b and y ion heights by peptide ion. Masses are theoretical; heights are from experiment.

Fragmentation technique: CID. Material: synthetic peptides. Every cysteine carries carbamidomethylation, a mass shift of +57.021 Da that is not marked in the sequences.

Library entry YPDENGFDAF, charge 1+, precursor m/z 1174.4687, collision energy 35
```text
- 376.1503=10 [b(3)]
- 505.1929=70 [b(4)]
- 556.2402=20 [y(5)]
- 619.2358=110 [b(5)]
- 670.2831=30 [y(6)]
- 676.2573=50 [b(6)]
- 799.3257=20 [y(7)]
- 823.3257=90 [b(7)]
- 914.3527=10 [y(8)]
- 938.3527=1000 [b(8)]
- 1009.3898=240 [b(9)]
- 1011.4054=110 [y(9)]
```

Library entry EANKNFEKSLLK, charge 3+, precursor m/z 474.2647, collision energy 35
```text
- 147.1128=310 [y(1)]
- 201.0870=60 [b(2)]
- 260.1969=450 [y(2)]
- 279.1375=10 [b(5)²⁺]
- 294.7076=40 [y(5)²⁺]
- 315.1299=30 [b(3)]
- 352.6718=180 [b(6)²⁺]
- 359.2289=30 [y(6)²⁺]
- 373.2809=270 [y(3)]
- 417.1931=50 [b(7)²⁺]
- 432.7631=30 [y(7)²⁺]
- 443.2249=390 [b(4)]
- 460.3130=1000 [y(4)]
- 481.2405=40 [b(8)²⁺]
- 489.7846=310 [y(8)²⁺]
- 524.7565=10 [b(9)²⁺]
- 557.2678=80 [b(5)]
- 581.2986=50 [b(10)²⁺]
- 588.4079=70 [y(5)]
- 610.8535=390 [y(10)²⁺]
- 637.8406=200 [b(11)²⁺]
- 646.3721=140 [y(11)²⁺]
- 704.3362=50 [b(6)]
- 717.4505=10 [y(6)]
- 833.3788=40 [b(7)]
```

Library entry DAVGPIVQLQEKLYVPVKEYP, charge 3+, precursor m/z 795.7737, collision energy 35
```text
- 286.1397=30 [b(3)]
- 343.1612=40 [b(4)]
- 366.7000=10 [y(6)²⁺]
- 416.2342=30 [y(7)²⁺]
- 440.2140=20 [b(5)]
- 536.2715=20 [y(4)]
- 553.2980=40 [b(6)]
- 554.3079=20 [y(9)²⁺]
- 618.3553=50 [y(10)²⁺]
- 635.3399=130 [y(5)]
- 639.8563=50 [b(12)²⁺]
- 652.3665=60 [b(7)]
- 682.8766=170 [y(11)²⁺]
- 696.3983=120 [b(13)²⁺]
- 732.3926=200 [y(6)]
- 746.9059=350 [y(12)²⁺]
- 777.9299=420 [b(14)²⁺]
- 780.4250=110 [b(8)]
- 803.4480=20 [y(13)²⁺]
- 827.4642=100 [b(15)²⁺]
- 831.4611=70 [y(7)]
- 867.4772=100 [y(14)²⁺]
- 875.9905=40 [b(16)²⁺]
- 893.5091=40 [b(9)]
- 917.0115=130 [y(15)²⁺]
- 925.5247=30 [b(17)²⁺]
- 973.5535=60 [y(16)²⁺]
- 989.5722=30 [b(18)²⁺]
- 994.5244=100 [y(8)]
- 1021.5677=10 [b(10)]
- 1022.0799=530 [y(17)²⁺]
- 1050.5906=1000 [y(18)²⁺]
- 1054.0935=130 [b(19)²⁺]
- 1100.1249=150 [y(19)²⁺]
- 1107.6085=20 [y(9)]
- 1135.6252=490 [b(20)²⁺]
- 1150.6102=20 [b(11)]
- 1492.8046=10 [y(12)]
```

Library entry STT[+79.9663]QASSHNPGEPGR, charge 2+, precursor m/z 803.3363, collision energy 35
```text
- 329.1932=180 [y(3)]
- 497.6849=1000 [b(9)²⁺]
- 498.1596=170 [b(4)]
- 515.2573=20 [y(5)]
- 569.1967=20 [b(5)]
- 612.3100=270 [y(6)]
- 618.7894=120 [y(12)²⁺]
- 639.2433=20 [b(12)²⁺]
- 709.2964=30 [y(13)²⁺]
- 716.2805=10 [b(14)²⁺]
- 726.3529=80 [y(7)]
- 743.2607=10 [b(7)]
- 759.8203=10 [y(14)²⁺]
- 863.4119=50 [y(8)]
- 880.3196=20 [b(8)]
- 950.4438=40 [y(9)]
- 994.3626=170 [b(9)]
- 1037.4760=70 [y(10)]
- 1091.4153=20 [b(10)]
- 1108.5131=70 [y(11)]
- 1236.5715=20 [y(12)]
- 1277.4794=110 [b(12)]
- 1431.5536=10 [b(14)]
```

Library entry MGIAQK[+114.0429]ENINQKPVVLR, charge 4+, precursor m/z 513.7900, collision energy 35
```text
- 189.0692=20 [b(2)]
- 292.2000=30 [y(5)²⁺]
- 302.1533=30 [b(3)]
- 356.2474=10 [y(6)²⁺]
- 372.1971=20 [b(6)²⁺]
- 373.1904=20 [b(4)]
- 387.2714=10 [y(3)]
- 436.7184=20 [b(7)²⁺]
- 477.2982=80 [y(8)²⁺]
- 486.3398=50 [y(4)]
- 490.5892=10 [b(12)³⁺]
- 501.2490=30 [b(5)]
- 517.9704=10 [y(12)³⁺]
- 533.8402=40 [y(9)²⁺]
- 550.2819=20 [b(9)²⁺]
- 555.9629=20 [b(14)³⁺]
- 560.6566=60 [y(13)³⁺]
- 583.3926=90 [y(5)]
- 584.3356=450 [y(14)³⁺]
- 590.8617=70 [y(10)²⁺]
- 622.0303=250 [y(15)³⁺]
- 641.0374=1000 [y(16)³⁺]
- 655.3830=60 [y(11)²⁺]
- 671.3326=20 [b(11)²⁺]
- 776.4519=30 [y(12)²⁺]
- 875.9998=10 [y(14)²⁺]
```

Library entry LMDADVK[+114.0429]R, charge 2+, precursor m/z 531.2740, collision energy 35
```text
- 175.1190=30 [y(1)]
- 245.1318=160 [b(2)]
- 351.6983=10 [y(5)²⁺]
- 360.1588=120 [b(3)]
- 409.2118=140 [y(6)²⁺]
- 417.2568=200 [y(2)]
- 431.1959=40 [b(4)]
- 444.2182=10 [b(7)²⁺]
- 474.7320=270 [y(7)²⁺]
- 516.3253=170 [y(3)]
- 546.2228=50 [b(5)]
- 631.3522=250 [y(4)]
- 645.2913=50 [b(6)]
- 702.3893=220 [y(5)]
- 817.4163=1000 [y(6)]
- 887.4291=50 [b(7)]
- 948.4567=50 [y(7)]
```

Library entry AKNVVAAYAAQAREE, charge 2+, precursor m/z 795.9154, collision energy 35
```text
- 314.1823=50 [b(3)]
- 413.2507=120 [b(4)]
- 433.2041=130 [y(3)]
- 469.2223=50 [y(8)²⁺]
- 480.2691=60 [b(10)²⁺]
- 504.2412=220 [y(4)]
- 504.7409=80 [y(9)²⁺]
- 512.3191=240 [b(5)]
- 540.2595=50 [y(10)²⁺]
- 544.2984=20 [b(11)²⁺]
- 583.3562=190 [b(6)]
- 632.2998=220 [y(5)]
- 639.3279=20 [y(12)²⁺]
- 654.3933=310 [b(7)]
- 657.8675=260 [b(13)²⁺]
- 696.3493=10 [y(13)²⁺]
- 703.3369=460 [y(6)]
- 722.3888=710 [b(14)²⁺]
- 760.3968=90 [y(14)²⁺]
- 774.3741=640 [y(7)]
- 817.4567=180 [b(8)]
- 888.4938=250 [b(9)]
- 937.4374=570 [y(8)]
- 959.5309=200 [b(10)]
- 1008.4745=550 [y(9)]
- 1079.5116=1000 [y(10)]
- 1087.5895=150 [b(11)]
- 1158.6266=110 [b(12)]
- 1178.5801=550 [y(11)]
- 1277.6484=110 [y(12)]
- 1314.7277=20 [b(13)]
- 1391.6914=210 [y(13)]
```

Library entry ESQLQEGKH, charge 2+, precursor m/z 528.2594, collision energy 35
```text
- 156.0768=670 [y(1)]
- 217.0819=40 [b(2)]
- 235.6215=10 [y(4)²⁺]
- 284.1717=70 [y(2)]
- 299.6508=20 [y(5)²⁺]
- 341.1932=510 [y(3)]
- 345.1405=230 [b(3)]
- 356.1928=100 [y(6)²⁺]
- 420.2221=370 [y(7)²⁺]
- 450.7247=20 [b(8)²⁺]
- 458.2245=180 [b(4)]
- 463.7382=1000 [y(8)²⁺]
- 470.2358=810 [y(4)]
- 586.2831=150 [b(5)]
- 598.2944=640 [y(5)]
- 711.3784=930 [y(6)]
- 715.3257=200 [b(6)]
- 772.3472=100 [b(7)]
- 839.4370=140 [y(7)]
- 900.4421=430 [b(8)]
- 926.4690=10 [y(8)]
```

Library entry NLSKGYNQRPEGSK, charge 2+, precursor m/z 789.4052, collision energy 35
```text
- 228.1343=30 [b(2)]
- 291.1663=130 [y(3)]
- 315.1663=80 [b(3)]
- 389.1981=30 [b(7)²⁺]
- 443.2613=40 [b(4)]
- 500.2827=70 [b(5)]
- 517.2617=270 [y(5)]
- 531.2780=20 [b(9)²⁺]
- 568.2782=100 [y(10)²⁺]
- 632.3256=200 [y(11)²⁺]
- 644.3256=80 [b(11)²⁺]
- 663.3461=90 [b(6)]
- 673.3628=270 [y(6)]
- 675.8417=860 [y(12)²⁺]
- 716.3524=210 [b(13)²⁺]
- 732.3837=160 [y(13)²⁺]
- 777.3890=80 [b(7)]
- 801.4213=60 [y(7)]
- 905.4476=30 [b(8)]
- 915.4643=260 [y(8)]
- 1061.5487=360 [b(9)]
- 1078.5276=160 [y(9)]
- 1135.5491=1000 [y(10)]
- 1263.6440=140 [y(11)]
- 1287.6440=190 [b(11)]
- 1350.6760=180 [y(12)]
```